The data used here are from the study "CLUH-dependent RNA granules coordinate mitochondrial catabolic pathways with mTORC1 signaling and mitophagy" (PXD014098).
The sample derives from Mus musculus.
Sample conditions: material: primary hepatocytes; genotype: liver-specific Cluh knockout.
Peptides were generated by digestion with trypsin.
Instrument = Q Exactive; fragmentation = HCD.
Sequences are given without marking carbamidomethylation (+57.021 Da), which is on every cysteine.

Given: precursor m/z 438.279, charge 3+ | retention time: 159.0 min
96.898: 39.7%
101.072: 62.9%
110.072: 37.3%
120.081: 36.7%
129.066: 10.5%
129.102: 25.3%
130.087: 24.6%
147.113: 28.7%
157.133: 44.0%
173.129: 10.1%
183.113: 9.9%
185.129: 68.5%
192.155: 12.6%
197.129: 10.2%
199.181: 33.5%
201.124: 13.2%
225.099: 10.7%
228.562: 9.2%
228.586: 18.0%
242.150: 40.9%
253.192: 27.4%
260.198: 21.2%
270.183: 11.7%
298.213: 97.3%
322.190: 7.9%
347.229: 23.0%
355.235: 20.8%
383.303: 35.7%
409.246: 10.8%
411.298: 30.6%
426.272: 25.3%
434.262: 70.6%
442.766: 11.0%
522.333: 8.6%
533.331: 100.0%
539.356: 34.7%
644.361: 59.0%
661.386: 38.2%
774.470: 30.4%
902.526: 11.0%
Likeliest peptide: LALIQLQVSSIK (confident, 99%)
PTMs: none; Formula: C60H109N15O17; Share of listed intensity explained: 78%; Neutral mass: 1311.815 Da
Peaks accounted for: y5 (533.331); b3 (298.213); y4 (434.262); b2 (185.129); immonium Q (101.072); y6-17 (644.361); a2 (157.133); internal IQ (242.150); y6 (661.386); a4 (383.303); b5 (539.356); b4 (411.298); y7 (774.470); y1 (147.113); y1-18 (129.102); internal ALIQ (426.272); y1-17 (130.087); y3 (347.229); y2 (260.198); internal LIQ (355.235); internal SI (201.124); y8-18^2 (442.766); y8 (902.526); internal SI-28 (173.129); internal SI-18 (183.113); b5-17 (522.333); y6-18^2 (322.190)